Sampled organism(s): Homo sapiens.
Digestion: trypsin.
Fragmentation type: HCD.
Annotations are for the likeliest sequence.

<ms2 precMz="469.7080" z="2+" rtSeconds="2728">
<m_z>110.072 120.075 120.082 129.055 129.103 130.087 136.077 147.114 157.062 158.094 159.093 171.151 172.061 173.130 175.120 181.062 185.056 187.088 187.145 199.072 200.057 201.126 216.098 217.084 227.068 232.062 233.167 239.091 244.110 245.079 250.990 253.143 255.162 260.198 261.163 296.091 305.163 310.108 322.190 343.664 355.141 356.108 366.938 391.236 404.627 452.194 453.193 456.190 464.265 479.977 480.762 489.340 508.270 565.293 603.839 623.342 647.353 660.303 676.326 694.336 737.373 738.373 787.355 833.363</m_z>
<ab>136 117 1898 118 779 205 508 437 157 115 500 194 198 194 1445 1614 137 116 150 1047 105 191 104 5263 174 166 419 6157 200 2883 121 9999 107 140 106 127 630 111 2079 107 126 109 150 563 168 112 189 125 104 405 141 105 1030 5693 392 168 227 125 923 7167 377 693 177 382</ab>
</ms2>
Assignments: [(175.120, "y1 +R"), (322.190, "y2 +F"), (508.270, "y3 +W"), (565.293, "y4 +G"), (694.336, "y5 +E"), (245.079, "b2 +N(deam)E"), (158.094, "y1-NH3"), (305.163, "y2-NH3"), (676.326, "y5-H2O"), (227.068, "b2-H2O"), (356.108, "b3-H2O"), (217.084, "a2"), (244.110, "int. GW"), (120.082, "immonium F"), (159.093, "immonium W")]
Peptide: N(deam)EEGWFR [0.99]
Modifications: deamidation on N1
Molecular formula: C42H55N11O14
Precursor error: +9.0 ppm
Matched intensity: 51%
Bonds covered: 5 of 6
Protein: Ribitol-5-phosphate transferase FKTN (FKTN, O75072)
Species: Homo sapiens
Measured neutral mass: 937.401 Da